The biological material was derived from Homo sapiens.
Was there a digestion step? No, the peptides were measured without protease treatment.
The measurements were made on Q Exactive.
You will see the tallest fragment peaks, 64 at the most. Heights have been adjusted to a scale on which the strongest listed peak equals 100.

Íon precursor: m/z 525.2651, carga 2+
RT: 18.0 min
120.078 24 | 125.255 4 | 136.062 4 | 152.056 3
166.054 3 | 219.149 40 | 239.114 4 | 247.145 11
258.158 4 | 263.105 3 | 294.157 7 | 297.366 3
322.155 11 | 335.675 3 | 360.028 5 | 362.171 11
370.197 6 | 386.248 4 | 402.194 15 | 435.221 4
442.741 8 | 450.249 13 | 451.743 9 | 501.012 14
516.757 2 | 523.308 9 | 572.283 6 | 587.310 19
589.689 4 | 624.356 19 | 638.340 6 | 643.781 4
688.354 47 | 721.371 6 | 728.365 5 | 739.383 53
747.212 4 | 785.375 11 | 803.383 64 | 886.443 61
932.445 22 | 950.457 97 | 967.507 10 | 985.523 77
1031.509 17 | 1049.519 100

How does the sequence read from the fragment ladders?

Converting the precursor at m/z 525.2651 (2+) to neutral mass gives 1048.516 Da.

The y ladder begins at 19.018 (water plus a proton) and is read from the C-terminus:
y1 166.054: +147.036 = M(+15.99)
y2 322.155: +156.101 = R
y3 450.249: +128.094 = K
y4 587.310: +137.061 = H
y5 688.354: +101.044 = T
y6 803.383: +115.029 = D
y7 950.457: +147.074 = F
What is left from the last y ion to MH+: 99.07 = V

b-ion series, N-terminus onward, starting at 1.007 (a proton):
b2 247.145: +246.138 = a gap consistent with F + V
b3 362.171: +115.026 = D
b ion 728.365: +366.194 = residues not identified by this step
Step from the final b ion to the whole peptide (MH+ - H2O): 303.15 = a gap consistent with M(+15.99) + R

The peptide assignment is VFDTHKRM[+15.9949], for which the calculated mass is 1048.512 Da.

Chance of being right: 0.99
Fragment matches: 166.054: y1, 322.155: y2, 450.249: y3, 587.310: y4, 294.157: y4++, 688.354: y5, 803.383: y6, 402.194: y6++, 950.457: y7, 247.145: b2, 362.171: b3, 728.365: b6, 442.741: b7++, 258.158: y2-CH4SO, 386.248: y3-CH4SO, 523.308: y4-CH4SO, 624.356: y5-CH4SO, 335.675: y5-H2O++, 739.383: y6-CH4SO, 785.375: y6-H2O, 370.197: y6-CH4SO++, 932.445: y7-H2O, 219.149: a2, 516.757: prec-NH3++, 1049.519: prec, 239.114: internal-TH, 263.105: internal-FD, 120.078: imm(F)